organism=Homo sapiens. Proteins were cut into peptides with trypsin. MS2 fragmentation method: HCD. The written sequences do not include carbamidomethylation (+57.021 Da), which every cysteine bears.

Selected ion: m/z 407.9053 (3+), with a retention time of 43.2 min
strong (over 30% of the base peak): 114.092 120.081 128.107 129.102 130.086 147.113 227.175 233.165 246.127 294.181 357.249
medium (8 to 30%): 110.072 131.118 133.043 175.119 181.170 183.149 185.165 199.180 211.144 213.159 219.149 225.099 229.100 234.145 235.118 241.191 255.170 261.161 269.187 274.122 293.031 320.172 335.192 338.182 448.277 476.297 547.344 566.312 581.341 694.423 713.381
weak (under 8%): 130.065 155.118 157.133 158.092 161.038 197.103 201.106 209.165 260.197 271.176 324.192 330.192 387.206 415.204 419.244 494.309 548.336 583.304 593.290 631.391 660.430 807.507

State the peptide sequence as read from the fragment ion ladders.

The precursor, m/z 407.9053 with charge state 3+, has neutral mass 1220.694 Da.

y-ion series, C-terminus onward, starting at 19.018 (water plus a proton):
y1 147.113: +128.095 = K
y2 260.197: +113.084 = L/I
y3 357.249: +97.052 = P
y4 494.309: +137.060 = H
y5 581.341: +87.032 = S
y6 694.423: +113.082 = L/I
y7 807.507: +113.084 = L/I
The whole peptide (MH+) lies 414.19 above the last y ion, matching a gap (residues unknown)

b-ion series, N-terminus onward, starting at 1.007 (a proton):
b? 255.170: +254.163 = a gap (residues unknown)
b? 415.204: +160.034 = C(+57.02)

These steps get as far as {254.163}CLLSHPLK, leaving the gaps open. L = Leu or Ile.

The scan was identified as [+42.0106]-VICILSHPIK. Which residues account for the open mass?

[+42.0106]-VI weighs 254.163, for the gap of 254.163.
The whole peptide comes to 1220.695 Da, against 1220.694 measured.

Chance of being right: 0.99
Annotated peaks:
m/z 110.072: H immonium
m/z 114.092: a1
m/z 129.102: y1-H2O
m/z 130.086: y1-NH3
m/z 133.043: C(cam) immonium
m/z 147.113: y1
m/z 227.175: a2
m/z 255.170: b2
m/z 260.197: y2
m/z 320.172: int(LSH-H2O)
m/z 338.182: int(LSH)
m/z 357.249: y3
m/z 387.206: a3
m/z 415.204: b3
m/z 476.297: y4-H2O
m/z 494.309: y4
m/z 581.341: y5
m/z 694.423: y6
m/z 807.507: y7